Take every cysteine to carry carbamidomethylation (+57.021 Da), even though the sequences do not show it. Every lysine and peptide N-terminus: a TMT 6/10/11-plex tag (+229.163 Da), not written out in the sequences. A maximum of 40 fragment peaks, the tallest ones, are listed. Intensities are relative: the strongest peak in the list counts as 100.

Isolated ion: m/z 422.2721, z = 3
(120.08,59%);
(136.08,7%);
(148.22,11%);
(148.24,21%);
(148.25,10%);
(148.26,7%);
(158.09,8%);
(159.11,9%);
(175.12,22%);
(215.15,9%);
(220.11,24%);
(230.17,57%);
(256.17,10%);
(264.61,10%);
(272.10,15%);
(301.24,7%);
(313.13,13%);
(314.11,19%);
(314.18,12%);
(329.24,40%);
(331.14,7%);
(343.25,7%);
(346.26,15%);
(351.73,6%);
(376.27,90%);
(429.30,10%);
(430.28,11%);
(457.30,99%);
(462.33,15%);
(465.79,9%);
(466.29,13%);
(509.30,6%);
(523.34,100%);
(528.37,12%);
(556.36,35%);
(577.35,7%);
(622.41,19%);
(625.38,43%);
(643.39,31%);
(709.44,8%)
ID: VQVSVFK
Estimated confidence: 99%
Calculated monoisotopic mass: 1263.7957 Da
Precursor error: -0.9 ppm
Intensity explained: 67%
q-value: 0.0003
Taxon: Felis catus
Neutral mass: 1263.794 Da
Peak assignments: 120.08 -> Imm-F, 230.17 -> cleaved tag, 301.24 -> a1, 329.24 -> b1, 376.27 -> y1, 429.30 -> a2, 457.30 -> b2, 523.34 -> y2, 528.37 -> a3, 556.36 -> b3, 622.41 -> y3, 625.38 -> b4-H2O, 643.39 -> b4, 709.44 -> y4

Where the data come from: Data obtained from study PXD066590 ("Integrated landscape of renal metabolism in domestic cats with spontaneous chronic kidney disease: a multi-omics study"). organism=Felis catus. The protein sample was treated with trypsin for digestion. Note that the instrument was Orbitrap Fusion Lumos.